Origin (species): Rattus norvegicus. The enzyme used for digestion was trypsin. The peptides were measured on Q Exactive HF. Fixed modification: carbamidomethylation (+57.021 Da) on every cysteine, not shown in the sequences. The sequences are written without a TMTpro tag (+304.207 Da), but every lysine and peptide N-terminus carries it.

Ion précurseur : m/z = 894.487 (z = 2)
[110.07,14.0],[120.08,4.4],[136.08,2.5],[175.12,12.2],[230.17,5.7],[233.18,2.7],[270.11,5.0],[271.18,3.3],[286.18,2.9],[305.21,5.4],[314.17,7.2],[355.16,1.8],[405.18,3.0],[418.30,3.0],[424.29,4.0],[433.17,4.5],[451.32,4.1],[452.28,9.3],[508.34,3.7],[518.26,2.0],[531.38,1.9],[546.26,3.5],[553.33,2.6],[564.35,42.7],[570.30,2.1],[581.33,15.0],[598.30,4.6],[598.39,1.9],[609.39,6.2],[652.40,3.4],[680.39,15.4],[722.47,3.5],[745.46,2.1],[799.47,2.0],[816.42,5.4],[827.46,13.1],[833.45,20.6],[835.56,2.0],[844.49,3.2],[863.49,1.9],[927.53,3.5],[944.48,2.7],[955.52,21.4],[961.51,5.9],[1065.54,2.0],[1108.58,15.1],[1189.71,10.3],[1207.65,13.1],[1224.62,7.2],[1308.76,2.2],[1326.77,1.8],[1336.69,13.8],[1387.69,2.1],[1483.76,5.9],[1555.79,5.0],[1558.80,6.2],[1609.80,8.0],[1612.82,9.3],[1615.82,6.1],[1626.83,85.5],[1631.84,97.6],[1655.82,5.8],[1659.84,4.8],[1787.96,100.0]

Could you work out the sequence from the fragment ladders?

The precursor sits at m/z 894.487 with charge 2+, so the neutral mass is 1786.959 Da.

From a start of water plus a proton (19.018), the y ions read from the C-terminal end:
y1 175.12: +156.10 = R
y 564.35: +389.23 = a gap, not read here
y 833.45: +269.10 = a gap, not read here
y 961.51: +128.06 = Q
y 1108.58: +147.07 = F
y 1207.65: +99.07 = V
y 1336.69: +129.04 = E
What is left from the last y ion to MH+: 451.28 = F with the terminal +304.21

b series | from N-terminus | start H+ (1.007):
b1 452.28: +451.27 = F with the terminal +304.21
b2 581.33: +129.05 = E
b3 680.39: +99.06 = V
b4 827.46: +147.07 = F
b5 955.52: +128.06 = Q
b 1224.62: +269.10 = a gap, not read here
b 1387.69: +163.07 = Y
Last b -> MH+ - H2O (whole peptide): 382.27 = a gap, not read here

Joining the ladders at b 1387.69 and y 175.12: 226.16 = maybe L/I + L/I

From these steps alone: FEVFQ[269.10 Da]Y[226.16 Da]R.

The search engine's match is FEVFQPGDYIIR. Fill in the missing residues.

269.10 Da is PGD, whose residues add up to 269.101.
226.16 Da is II, whose residues add up to 226.168.
Whole peptide: calculated 1786.958 Da, measured 1786.959.

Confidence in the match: 0.99
Fragment assignments:
  120.08 imm. F
  136.08 imm. Y
  175.12 y1
  270.11 int PGD
  271.18 y2-17
  305.21 tag ion
  424.29 a1
  433.17 int PGDY
  452.28 b1
  546.26 int PGDYI
  553.33 a2
  564.35 y4
  581.33 b2
  652.40 a3
  680.39 b3
  799.47 a4
  816.42 y7-17
  827.46 b4
  833.45 y7
  927.53 a5
  944.48 y8-17
  955.52 b5
  961.51 y8
  1108.58 y9
  1207.65 y10
  1224.62 b8
  1336.69 y11
  1387.69 b9
  1787.96 prec